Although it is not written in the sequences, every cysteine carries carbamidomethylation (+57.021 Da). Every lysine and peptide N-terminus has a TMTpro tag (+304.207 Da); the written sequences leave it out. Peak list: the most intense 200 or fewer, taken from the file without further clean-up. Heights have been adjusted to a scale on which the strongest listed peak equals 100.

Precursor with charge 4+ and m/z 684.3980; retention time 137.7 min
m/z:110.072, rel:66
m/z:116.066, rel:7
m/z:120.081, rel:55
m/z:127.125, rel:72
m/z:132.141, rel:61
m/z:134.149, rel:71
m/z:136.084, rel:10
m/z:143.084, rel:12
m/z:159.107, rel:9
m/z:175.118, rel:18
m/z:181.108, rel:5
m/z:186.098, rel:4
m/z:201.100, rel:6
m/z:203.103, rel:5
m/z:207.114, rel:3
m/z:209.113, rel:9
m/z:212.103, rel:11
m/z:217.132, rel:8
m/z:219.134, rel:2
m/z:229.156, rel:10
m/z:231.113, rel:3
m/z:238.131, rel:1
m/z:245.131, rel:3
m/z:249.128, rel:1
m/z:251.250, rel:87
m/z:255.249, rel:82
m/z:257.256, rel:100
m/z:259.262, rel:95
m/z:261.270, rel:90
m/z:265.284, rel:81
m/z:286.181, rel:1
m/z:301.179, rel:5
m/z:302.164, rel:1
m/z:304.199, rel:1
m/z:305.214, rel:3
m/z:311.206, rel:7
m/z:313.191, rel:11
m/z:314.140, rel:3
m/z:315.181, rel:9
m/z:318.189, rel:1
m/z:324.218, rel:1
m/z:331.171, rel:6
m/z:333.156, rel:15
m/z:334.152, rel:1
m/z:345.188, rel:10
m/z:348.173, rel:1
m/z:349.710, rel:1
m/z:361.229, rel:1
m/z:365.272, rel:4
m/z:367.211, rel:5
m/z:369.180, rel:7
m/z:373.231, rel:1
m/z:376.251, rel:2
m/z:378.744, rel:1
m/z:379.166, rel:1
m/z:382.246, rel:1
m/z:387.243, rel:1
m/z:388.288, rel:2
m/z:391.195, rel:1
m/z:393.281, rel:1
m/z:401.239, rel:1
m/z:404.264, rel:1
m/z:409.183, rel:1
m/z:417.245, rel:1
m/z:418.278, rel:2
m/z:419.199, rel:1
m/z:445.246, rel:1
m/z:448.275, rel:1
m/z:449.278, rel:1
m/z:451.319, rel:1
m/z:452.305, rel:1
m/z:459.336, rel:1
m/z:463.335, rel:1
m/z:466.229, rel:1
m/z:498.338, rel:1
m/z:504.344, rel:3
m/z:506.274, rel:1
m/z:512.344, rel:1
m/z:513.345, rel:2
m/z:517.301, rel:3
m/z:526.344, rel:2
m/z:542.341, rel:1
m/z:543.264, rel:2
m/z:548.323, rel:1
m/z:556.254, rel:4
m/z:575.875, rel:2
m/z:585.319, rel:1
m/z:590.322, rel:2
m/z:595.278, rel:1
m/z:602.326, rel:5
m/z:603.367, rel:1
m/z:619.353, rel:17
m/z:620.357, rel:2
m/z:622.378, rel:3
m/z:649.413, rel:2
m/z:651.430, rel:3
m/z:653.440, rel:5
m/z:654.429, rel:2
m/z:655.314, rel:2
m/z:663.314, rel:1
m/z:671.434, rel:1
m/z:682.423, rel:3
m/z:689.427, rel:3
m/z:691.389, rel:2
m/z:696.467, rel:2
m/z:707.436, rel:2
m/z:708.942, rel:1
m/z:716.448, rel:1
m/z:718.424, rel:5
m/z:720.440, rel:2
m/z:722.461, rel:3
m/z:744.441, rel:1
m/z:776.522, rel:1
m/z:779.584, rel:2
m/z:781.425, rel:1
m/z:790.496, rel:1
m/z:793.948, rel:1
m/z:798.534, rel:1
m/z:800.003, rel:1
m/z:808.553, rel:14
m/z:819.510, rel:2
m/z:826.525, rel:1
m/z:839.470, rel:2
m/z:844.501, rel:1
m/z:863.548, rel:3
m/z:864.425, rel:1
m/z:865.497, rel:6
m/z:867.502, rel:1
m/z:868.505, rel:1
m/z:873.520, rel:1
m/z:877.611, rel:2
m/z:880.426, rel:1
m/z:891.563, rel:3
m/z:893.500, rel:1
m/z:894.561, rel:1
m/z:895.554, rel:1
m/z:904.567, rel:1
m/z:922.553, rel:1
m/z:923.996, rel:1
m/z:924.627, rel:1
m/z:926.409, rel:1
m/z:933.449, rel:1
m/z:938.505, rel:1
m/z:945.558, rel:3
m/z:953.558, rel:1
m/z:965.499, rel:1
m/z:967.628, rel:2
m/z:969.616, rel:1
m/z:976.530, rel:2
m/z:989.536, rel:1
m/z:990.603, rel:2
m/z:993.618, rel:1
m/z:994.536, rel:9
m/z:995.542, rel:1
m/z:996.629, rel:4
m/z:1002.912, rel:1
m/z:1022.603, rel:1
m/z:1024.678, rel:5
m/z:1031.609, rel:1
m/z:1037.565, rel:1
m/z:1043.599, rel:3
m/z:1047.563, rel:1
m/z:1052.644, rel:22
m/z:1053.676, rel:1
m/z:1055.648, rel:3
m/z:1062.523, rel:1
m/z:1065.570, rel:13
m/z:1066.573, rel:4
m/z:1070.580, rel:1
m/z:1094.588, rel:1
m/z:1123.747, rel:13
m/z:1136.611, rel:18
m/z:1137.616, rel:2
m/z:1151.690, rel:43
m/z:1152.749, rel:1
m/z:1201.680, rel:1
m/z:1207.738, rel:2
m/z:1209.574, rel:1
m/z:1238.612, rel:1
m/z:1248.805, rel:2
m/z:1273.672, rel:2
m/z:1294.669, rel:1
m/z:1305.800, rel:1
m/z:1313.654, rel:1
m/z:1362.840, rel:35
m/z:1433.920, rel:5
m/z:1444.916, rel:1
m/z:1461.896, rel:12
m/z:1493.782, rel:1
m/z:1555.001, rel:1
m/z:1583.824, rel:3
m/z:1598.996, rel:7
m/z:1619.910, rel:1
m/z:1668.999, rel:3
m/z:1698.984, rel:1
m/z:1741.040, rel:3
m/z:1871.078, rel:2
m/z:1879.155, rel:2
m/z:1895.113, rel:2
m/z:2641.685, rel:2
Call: AKPFVPNVHAAEFVPSFLR (very high)
Modified residues: only the fixed ones; Molecular formula: C118[13C]14H202N28[15N]4O30; Monoisotopic mass: 2733.5616 Da; Error: +0.5 ppm; Bonds covered: 13 of 18; Precursor neutral mass: 2733.563 Da; Order not shown by the fragments: P3-V5, P15-L18
Peaks accounted for: 110.072 imm H, 120.081 imm F, 127.125 reporter ion, 132.141 reporter ion, 134.149 reporter ion, 175.118 y1, 301.179 y5-H2O(2+), 305.214 whole tag, 376.251 b1, 409.183 int(HAAE), 445.246 int(PSFL), 602.326 y5-NH3, 619.353 y5, 620.357 y5+i, 718.424 y6, 722.461 b8-H2O(2+), 808.553 b2, 865.497 y7, 877.611 a3, 976.530 y8-H2O, 994.536 y8, 995.542 y8+i, 1047.563 y9-H2O, 1065.570 y9, 1066.573 y9+i, 1136.611 y10, 1137.616 y10+i, 1248.805 b6, 1273.672 y11, 1362.840 b7, 1433.920 a8, 1461.896 b8, 1583.824 y14, 1741.040 b11

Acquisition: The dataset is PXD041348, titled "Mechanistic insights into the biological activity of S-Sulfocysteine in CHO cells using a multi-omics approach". Sample species: Cricetulus griseus. Sample details: run type: fraction series; strain: CHO-K1 GS; material: cells; extract: tryptic peptides, high pH reversed-phase fraction; fraction: fraction 4. Digestion of the proteins employed trypsin. Analysis was carried out on timsTOF Pro.